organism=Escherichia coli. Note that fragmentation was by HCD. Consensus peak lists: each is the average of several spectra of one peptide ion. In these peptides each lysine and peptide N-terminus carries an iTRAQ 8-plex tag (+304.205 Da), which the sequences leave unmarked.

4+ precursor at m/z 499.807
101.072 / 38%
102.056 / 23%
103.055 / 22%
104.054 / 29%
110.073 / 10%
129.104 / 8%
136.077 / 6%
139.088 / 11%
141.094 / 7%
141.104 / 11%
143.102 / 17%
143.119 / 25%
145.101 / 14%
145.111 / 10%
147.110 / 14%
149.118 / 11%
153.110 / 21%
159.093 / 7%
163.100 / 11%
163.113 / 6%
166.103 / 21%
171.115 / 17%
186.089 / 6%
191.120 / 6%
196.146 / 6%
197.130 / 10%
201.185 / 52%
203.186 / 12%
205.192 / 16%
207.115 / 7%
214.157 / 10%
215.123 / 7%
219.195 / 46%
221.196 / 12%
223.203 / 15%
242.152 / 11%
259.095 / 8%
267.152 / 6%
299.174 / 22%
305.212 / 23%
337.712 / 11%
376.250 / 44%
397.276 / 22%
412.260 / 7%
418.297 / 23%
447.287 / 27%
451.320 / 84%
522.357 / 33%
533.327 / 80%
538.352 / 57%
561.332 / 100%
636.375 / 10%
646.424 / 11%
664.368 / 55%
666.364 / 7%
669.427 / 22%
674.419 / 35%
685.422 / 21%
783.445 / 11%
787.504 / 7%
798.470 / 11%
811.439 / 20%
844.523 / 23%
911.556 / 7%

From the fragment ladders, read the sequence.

The precursor at m/z 499.807, charge 4+, has a neutral mass of 1995.199 Da.

y ions, from the C-terminus, starting at water plus a proton (19.018):
y1 451.320: +432.302 = K(+304.21)
y2 522.357: +71.037 = A
y3 669.427: +147.070 = F
y4 798.470: +129.043 = E
y5 911.556: +113.086 = L/I
Subtract the last y ion from the whole peptide (MH+): 1084.65 = a stretch of undetermined residues

Here is the b series, read from the N-terminus and starting from a proton (1.007):
b1 376.250: +375.243 = A with the terminal +304.21
b2 447.287: +71.037 = A
b3 561.332: +114.045 = N
b4 674.419: +113.087 = L/I
b5 787.504: +113.085 = L/I
b6 844.523: +57.019 = G

Between the cleavages of b 844.523 and y 911.556, by the precursor mass: 241.13 = possibly L/I + Q (order not shown)

So far the sequence reads AANLLG[gap 241.13]LEFAK, with masses in place of the unread parts. Mass does not tell L from I, so L stands for either.

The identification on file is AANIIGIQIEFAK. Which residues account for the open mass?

241.13 = IQ (calculated 241.143)
Its calculated mass is 1995.198 Da, and the precursor gives 1995.199.

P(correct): 99%
Labelled peaks: 101.072 Q immonium, 102.056 E immonium, 299.174 int ANI, 305.212 whole tag, 376.250 b1, 412.260 int ANII, 447.287 b2, 451.320 y1, 522.357 y2, 561.332 b3, 646.424 a4, 669.427 y3, 674.419 b4, 787.504 b5, 798.470 y4, 844.523 b6, 911.556 y5